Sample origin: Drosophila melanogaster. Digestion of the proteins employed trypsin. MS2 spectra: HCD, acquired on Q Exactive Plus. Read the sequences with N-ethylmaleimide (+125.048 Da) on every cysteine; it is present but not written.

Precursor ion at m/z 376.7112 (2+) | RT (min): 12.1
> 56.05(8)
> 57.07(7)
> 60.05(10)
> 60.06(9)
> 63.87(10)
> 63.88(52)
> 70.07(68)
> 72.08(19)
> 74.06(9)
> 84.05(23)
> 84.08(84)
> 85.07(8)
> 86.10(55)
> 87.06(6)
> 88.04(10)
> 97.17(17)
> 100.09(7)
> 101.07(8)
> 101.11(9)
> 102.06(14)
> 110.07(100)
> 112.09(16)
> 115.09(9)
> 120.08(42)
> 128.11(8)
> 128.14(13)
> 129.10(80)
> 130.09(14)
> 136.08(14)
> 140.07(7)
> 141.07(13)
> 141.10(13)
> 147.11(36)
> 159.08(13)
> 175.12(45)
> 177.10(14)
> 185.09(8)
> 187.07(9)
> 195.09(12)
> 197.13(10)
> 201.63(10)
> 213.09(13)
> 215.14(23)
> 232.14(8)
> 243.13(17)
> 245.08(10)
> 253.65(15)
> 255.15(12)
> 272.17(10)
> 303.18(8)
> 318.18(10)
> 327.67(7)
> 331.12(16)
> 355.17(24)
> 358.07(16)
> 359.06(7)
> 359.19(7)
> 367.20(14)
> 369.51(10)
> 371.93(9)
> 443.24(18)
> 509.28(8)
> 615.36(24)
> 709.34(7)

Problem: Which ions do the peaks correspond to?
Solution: 84.05 is immonium Q-NH3 | 86.10 is immonium L/I | 101.07 is immonium Q | 110.07 is immonium H | 112.09 is immonium R-NH3 | 175.12 is y1 | 195.09 is b2 | 303.18 is y2 | 615.36 is y6

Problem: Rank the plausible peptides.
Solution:
  HGAALQR: 95%

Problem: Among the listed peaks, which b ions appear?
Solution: b2.

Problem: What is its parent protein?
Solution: Oxysterol-binding protein (Osbp, O18397), residues 156 to 162.